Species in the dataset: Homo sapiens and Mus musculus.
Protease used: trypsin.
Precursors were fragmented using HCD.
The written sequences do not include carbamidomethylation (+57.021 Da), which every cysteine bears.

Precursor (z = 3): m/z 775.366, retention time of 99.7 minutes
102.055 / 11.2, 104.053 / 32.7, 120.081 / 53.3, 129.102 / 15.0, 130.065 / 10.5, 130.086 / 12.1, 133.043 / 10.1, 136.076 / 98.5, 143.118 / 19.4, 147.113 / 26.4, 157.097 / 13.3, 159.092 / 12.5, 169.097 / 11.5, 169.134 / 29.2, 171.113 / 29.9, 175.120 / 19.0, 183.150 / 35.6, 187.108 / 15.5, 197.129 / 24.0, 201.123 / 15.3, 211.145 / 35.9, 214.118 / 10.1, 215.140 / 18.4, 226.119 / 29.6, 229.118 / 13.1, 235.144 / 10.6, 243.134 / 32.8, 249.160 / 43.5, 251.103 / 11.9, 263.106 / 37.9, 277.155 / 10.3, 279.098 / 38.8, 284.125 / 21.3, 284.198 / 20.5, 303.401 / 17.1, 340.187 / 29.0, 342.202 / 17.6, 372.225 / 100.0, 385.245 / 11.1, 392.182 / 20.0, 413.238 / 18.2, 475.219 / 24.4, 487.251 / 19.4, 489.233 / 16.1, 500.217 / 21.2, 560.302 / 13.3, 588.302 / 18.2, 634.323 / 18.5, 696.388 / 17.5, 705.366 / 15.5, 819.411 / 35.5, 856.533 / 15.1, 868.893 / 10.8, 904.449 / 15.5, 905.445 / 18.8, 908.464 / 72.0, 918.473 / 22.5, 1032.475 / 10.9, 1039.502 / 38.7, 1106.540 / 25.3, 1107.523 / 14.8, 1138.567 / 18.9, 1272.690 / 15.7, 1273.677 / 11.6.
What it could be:
#1 YDLPVPLECMGMVNAFDPQK: secure
Matched intensity: 44% | Bond coverage: 12 of 19 | Protein match: Serpin B10 (Serpinb3c, A2RSF9) | Taxon: Mus musculus | Residues the ladder does not order: Y1-D2, P6-M10, G11-M12, P18-Q19
Marked peaks: 102.06 = imm E | 104.05 = imm M | 120.08 = imm F | 129.10 = y(1)-H2O | 130.09 = y(1)-NH3 | 133.04 = imm C(cam) | 136.08 = imm Y | 147.11 = y(1) | 251.10 = a(2) | 279.10 = b(2) | 340.19 = int PLE | 372.23 = y(3) | 392.18 = b(3) | 487.25 = y(4) | 489.23 = b(4) | 500.22 = int PLEC | 588.30 = b(5) | 634.32 = y(5) | 705.37 = y(6) | 819.41 = y(7) | 868.89 = y(15)(2+) | 918.47 = y(8) | 1032.48 = y(9)-NH3 | 1106.54 = y(10)